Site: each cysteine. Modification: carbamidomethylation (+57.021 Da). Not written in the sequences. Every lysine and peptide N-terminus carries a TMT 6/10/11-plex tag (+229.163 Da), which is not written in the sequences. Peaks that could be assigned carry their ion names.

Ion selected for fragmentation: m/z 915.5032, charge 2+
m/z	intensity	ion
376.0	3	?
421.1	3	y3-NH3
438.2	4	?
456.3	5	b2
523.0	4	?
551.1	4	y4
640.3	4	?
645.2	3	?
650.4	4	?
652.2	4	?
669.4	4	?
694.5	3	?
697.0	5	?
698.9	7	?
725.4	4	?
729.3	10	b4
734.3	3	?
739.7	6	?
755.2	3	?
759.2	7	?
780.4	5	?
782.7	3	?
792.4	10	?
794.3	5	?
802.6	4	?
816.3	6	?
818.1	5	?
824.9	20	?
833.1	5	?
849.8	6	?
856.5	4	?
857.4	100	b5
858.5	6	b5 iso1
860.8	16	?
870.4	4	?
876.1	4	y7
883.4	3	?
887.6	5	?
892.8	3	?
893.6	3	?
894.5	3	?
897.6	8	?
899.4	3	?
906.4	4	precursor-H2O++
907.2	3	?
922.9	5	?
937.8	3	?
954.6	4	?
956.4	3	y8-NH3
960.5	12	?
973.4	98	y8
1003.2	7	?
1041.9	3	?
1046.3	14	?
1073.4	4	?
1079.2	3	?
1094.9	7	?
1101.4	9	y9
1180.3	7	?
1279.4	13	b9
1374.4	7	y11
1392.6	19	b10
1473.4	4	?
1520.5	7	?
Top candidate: IISWQPPEVIQQY
Estimated probability: 99%
Mods: only the fixed ones; Monoisotopic mass: 1828.9926 Da; Precursor error: -0.4 ppm; Share of listed intensity explained: 51%; Cleavages seen: 6 of 12; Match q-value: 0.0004; Protein: SEC14-like protein 2 (Sec14l2, Q99J08); Position in protein: 71-83; Protein's organism: Mus musculus

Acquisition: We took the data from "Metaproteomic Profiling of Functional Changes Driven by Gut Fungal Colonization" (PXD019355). The sample analysed here came from Mus musculus. Sample details: material: jejunal tissue. The proteins were cleaved with trypsin. Recorded with CID fragmentation (instrument: Orbitrap Fusion Lumos). Fragment tolerance: 0.5 m/z.